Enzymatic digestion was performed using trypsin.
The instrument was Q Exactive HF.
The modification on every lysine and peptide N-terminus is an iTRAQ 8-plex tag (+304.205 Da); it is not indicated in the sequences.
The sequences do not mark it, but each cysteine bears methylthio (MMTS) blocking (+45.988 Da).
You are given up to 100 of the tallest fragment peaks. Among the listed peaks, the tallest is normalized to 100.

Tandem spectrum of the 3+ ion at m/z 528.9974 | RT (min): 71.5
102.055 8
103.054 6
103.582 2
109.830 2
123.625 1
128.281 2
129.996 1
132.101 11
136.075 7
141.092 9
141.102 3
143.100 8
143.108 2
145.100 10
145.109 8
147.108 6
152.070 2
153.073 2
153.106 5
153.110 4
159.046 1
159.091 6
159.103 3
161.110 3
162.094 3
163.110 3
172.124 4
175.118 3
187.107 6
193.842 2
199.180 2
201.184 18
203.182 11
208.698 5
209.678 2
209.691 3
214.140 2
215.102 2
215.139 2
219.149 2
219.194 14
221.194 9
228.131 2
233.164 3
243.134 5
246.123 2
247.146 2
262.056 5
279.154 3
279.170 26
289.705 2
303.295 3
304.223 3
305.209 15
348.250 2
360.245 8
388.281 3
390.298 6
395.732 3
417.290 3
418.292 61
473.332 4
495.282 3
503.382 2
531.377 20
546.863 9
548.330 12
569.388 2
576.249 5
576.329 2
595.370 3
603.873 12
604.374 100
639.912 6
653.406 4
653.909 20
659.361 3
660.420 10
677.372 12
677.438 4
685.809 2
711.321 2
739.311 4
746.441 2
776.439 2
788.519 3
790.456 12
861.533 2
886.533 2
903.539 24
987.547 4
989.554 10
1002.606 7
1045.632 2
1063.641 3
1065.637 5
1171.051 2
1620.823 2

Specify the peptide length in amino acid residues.
The peptide has 8 residues.

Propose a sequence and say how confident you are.
LLEKDVFL 99%

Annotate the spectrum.
102.055 → imm E
132.101 → y1
279.170 → y2
305.209 → cleaved tag
390.298 → a1
418.292 → b1
503.382 → a2
531.377 → b2
546.863 → b4++
595.370 → b5-H2O++
604.374 → b5++
653.909 → b6++
659.361 → int. EKD-H2O
660.420 → b3
677.372 → int. EKD
776.439 → int. EKDV
790.456 → int. LEKD

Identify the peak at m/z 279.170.
What appears at m/z 279.170 is y2, namely the last 2 residues (FL), charge 1+.

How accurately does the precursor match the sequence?
A theoretical m/z of 528.9989 puts the error at -2.8 ppm.

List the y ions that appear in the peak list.
y1 and y2.